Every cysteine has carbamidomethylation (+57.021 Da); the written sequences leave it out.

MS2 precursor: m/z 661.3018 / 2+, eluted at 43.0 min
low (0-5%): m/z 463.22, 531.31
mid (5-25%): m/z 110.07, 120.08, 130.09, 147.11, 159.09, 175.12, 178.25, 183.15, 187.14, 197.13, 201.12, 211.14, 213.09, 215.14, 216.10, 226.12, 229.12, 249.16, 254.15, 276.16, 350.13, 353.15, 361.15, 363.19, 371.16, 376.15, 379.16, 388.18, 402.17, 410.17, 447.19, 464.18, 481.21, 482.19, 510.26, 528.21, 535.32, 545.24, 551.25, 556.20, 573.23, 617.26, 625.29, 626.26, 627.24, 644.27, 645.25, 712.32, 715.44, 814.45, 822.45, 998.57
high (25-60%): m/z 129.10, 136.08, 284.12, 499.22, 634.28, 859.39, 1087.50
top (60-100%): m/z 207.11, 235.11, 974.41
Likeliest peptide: AYIDFSDFSEK - 99%
Error: +1.2 ppm
Intensity explained: 55%
Backbone bonds with an ion: 9 of 10
Precursor neutral mass: 1320.589 Da
Order taken from the database: A1-Y2
Fragment ions: 207.11 is a2 | 974.41 is y8 | 235.11 is b2 | 136.08 is imm Y | 1087.50 is y9 | 859.39 is y7 | 129.10 is y1-H2O | 712.32 is y6 | 510.26 is y4 | 120.08 is imm F | 147.11 is y1 | 363.19 is y3 | 201.12 is internal-ID-CO | 229.12 is internal-ID | 625.29 is y5 | 130.09 is y1-NH3 | 350.13 is internal-DFS | 276.16 is y2 | 463.22 is b4

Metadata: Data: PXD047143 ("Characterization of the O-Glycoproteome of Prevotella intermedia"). Sample source (organism): Prevotella intermedia ATCC 25611 = DSM 20706. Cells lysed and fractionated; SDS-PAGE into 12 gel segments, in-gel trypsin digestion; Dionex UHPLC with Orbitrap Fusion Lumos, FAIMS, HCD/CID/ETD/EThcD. Sample details: strain: ATCC 25611. Digest: trypsin. The instrument in this experiment was Orbitrap Fusion Lumos.